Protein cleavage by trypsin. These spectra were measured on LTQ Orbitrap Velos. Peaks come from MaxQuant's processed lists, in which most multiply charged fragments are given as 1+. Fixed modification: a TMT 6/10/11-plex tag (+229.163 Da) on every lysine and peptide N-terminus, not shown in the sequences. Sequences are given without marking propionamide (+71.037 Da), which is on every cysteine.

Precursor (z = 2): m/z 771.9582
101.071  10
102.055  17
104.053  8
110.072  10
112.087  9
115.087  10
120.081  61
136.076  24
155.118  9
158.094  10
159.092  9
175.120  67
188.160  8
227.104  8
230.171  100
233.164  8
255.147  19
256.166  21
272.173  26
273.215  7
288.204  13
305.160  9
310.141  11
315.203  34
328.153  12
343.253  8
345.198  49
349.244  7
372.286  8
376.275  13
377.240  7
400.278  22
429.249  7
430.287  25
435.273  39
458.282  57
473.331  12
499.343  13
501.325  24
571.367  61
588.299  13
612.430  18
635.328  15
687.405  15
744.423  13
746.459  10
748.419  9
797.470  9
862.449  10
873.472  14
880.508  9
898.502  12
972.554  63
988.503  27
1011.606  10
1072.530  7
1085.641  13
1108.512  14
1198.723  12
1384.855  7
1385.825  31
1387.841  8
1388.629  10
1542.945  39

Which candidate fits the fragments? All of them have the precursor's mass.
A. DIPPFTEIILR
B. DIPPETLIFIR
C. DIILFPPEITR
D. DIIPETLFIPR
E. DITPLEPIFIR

DIIPETLFIPR (D).

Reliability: very high
Assigned peaks: y1 at 175.12; y2 at 272.17; y6 at 746.46; y8 at 972.55; y9 at 1085.64; y10 at 1198.72; b1 at 345.20; b2 at 458.28; b3 at 571.37; b5 at 797.47; y1-17 at 158.09; y2-17 at 255.15; y7-18^2 at 429.25; b6-18 at 880.51; a2 at 430.29; int(PE) at 227.10; int(PET-18) at 310.14; int(PET) at 328.15; imm. E at 102.06; imm. R-17 at 112.09; imm. F at 120.08; whole tag at 230.17